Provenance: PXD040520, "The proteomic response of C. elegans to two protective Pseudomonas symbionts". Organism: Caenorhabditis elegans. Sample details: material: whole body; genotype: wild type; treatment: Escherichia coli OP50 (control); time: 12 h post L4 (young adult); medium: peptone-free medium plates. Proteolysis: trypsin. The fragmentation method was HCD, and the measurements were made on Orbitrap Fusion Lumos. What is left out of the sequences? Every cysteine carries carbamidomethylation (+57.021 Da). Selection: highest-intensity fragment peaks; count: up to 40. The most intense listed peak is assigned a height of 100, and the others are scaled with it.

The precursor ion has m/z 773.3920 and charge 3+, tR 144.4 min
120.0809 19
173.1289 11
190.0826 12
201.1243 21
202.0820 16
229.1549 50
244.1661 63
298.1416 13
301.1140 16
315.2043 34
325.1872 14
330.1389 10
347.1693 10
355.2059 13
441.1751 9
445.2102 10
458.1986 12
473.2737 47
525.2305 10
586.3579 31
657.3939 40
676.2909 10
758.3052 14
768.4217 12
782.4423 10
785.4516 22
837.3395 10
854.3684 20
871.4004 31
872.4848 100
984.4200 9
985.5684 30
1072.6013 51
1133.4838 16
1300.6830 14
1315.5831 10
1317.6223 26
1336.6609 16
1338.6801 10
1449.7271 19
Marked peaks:
mz,ion
244.1661,y2
315.2043,y3
473.2737,y5
586.3579,y6
657.3939,y7
785.4516,y8
872.4848,y9
985.5684,y10
1072.6013,y11
202.0820,b2
330.1389,b3
458.1986,b4
758.3052,b7
871.4004,b8
1133.4838,b10
768.4217,y8-17
441.1751,b4-17
854.3684,b8-17
1315.5831,b12-18
173.1289,int(LS-28)
201.1243,int(LS)
301.1140,int(GEN)
120.0809,Imm-F
Possible peptides: {"SNQQGENLFDLSLSQALGTAPK": "99%"}
Modified residues: none
Precursor error: -0.4 ppm
Intensity explained: 71%
Cleavages seen: 15 of 21
Protein: Coatomer subunit beta (copb-1, Q9TYL9)
Location: 690-711
Species: Caenorhabditis elegans
Order not shown by the fragments: S1-N2, G5-N7, F9-D10, G18-T19, P21-K22